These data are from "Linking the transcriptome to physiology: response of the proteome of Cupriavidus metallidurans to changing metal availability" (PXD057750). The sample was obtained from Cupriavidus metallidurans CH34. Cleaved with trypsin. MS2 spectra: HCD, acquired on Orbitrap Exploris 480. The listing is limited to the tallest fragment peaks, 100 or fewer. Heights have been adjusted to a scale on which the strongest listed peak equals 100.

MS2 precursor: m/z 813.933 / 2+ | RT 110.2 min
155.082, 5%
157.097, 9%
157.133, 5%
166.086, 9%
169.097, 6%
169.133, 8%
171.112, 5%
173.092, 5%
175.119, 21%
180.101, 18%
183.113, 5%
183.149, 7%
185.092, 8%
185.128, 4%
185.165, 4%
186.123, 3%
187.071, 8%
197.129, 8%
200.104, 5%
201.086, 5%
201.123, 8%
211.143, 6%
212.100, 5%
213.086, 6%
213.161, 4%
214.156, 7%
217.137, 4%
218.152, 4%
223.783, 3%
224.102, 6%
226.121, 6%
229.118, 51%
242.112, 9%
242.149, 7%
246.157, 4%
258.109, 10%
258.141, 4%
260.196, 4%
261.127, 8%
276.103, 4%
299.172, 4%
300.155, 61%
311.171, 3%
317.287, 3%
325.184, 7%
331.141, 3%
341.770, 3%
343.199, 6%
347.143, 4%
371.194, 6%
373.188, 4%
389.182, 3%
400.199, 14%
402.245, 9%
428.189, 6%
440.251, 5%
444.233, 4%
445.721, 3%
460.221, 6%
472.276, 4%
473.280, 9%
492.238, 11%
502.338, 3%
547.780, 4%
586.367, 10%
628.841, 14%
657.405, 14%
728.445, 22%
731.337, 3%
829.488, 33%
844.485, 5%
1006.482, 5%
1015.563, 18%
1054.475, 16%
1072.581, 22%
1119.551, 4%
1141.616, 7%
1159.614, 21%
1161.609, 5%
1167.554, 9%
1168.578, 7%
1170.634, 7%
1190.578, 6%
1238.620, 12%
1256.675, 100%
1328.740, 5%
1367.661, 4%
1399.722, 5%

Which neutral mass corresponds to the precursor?
By the relation M = (m/z − 1.00728) × 2, M is 1625.851 Da.

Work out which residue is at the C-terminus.
Arginine (R).

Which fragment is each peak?
- 175.119: y1+
- 246.157: y2+
- 402.245: y4+
- 473.280: y5+
- 586.367: y6+
- 657.405: y7+
- 728.445: y8+
- 829.488: y9+
- 1015.563: y10+
- 1072.581: y11+
- 1159.614: y12+
- 1256.675: y13+
- 628.841: y13++
- 229.118: b2+
- 300.155: b3+
- 371.194: b4+
- 1141.616: y12-H2O+
- 201.123: a2+
- 343.199: a4+
- 155.082: int. TA-H2O
- 157.097: int. GV
- 157.133: int. AL-CO
- 169.097: int. AP
- 171.112: int. VA
- 173.092: int. TA
- 185.092: int. PS
- 185.128: int. AL
- 187.071: int. N[Deamidated]A
- 224.102: int. PSG-H2O
- 242.112: int. PSG
- 242.149: int. LAG
- 258.109: int. N[Deamidated]AA
- 299.172: int. AGVA
- 331.141: int. SGW

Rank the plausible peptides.
IN[Deamidated]AAPSGWTAALAGVAR (prob. 0.98)

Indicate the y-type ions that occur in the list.
y1, y2, y4, y5, y6, y7, y8, y9, y10, y11, y12 and y13.

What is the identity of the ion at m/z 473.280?
For m/z 473.280, the assignment is y5+: the last 5 residues (AGVAR), charge 1+.

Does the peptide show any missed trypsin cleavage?
No missed cleavages.

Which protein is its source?
NADH-quinone oxidoreductase (nuoG, Q1LPV7), residues 419 to 435.